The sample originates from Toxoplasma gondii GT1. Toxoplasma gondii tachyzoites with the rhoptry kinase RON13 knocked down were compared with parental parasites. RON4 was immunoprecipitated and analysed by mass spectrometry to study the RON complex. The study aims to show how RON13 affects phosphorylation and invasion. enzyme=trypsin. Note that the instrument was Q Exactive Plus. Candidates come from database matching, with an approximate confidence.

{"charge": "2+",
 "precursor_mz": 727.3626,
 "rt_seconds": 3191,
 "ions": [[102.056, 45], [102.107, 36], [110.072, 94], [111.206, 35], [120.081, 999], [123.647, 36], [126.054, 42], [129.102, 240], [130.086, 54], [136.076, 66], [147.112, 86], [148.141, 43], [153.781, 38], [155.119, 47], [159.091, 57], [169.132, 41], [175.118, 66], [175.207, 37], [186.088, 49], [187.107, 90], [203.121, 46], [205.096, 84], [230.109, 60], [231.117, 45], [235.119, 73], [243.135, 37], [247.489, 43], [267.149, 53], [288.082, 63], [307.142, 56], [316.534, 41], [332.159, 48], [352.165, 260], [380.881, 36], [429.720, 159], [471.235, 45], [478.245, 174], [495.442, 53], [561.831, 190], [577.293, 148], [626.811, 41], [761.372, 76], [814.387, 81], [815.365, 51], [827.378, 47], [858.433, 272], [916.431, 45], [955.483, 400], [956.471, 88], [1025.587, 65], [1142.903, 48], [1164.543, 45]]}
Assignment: FGFFPPPSPFEGK (0.99)
Chemical formula: C74H96N14O17 | Error: +2.0 ppm | Explained intensity: 62% | Cleavages seen: 7 of 12 | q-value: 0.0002 | Protein match: WD domain, G-beta repeat-containing protein (TGGT1_311400, S7UT11) | Position in protein: 1105-1117 | Neutral mass: 1452.711 Da
Marked peaks:
147.112	y1
577.293	y5
761.372	y7
858.433	y8
429.720	y8^2+
955.483	y9
478.245	y9^2+
205.096	b2
352.165	b3
129.102	y1-18
130.086	y1-17
187.107	y2-17
956.471	b9-18
332.159	internal SPF
102.056	immonium E
120.081	immonium F